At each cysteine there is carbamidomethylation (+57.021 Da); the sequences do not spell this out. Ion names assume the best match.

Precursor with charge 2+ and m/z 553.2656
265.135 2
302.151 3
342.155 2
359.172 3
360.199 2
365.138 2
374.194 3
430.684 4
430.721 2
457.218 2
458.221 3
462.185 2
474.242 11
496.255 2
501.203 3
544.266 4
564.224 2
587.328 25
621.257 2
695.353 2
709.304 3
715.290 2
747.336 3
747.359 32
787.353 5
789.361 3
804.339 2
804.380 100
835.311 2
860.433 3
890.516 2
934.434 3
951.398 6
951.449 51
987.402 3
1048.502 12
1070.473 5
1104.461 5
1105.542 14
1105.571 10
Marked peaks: 360.199: y3, 474.242: y4, 587.328: y5, 747.359: y6, 804.380: y7, 951.449: y8, 1048.502: y9, 302.151: b3, 359.172: b4, 457.218: y4-NH3, 787.353: y7-NH3, 462.185: int PFGC
Rank 1: GPFGCLNNAR 99%
Molecular formula: C46H72N16O14S
Calculated monoisotopic mass: 1104.5135 Da
Matched intensity: 71%
Bond coverage: 7 of 9
Observed mass: 1104.517 Da
Residues the ladder does not order: N8-R10

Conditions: The protease here was trypsin. MS used: timsTOF Pro.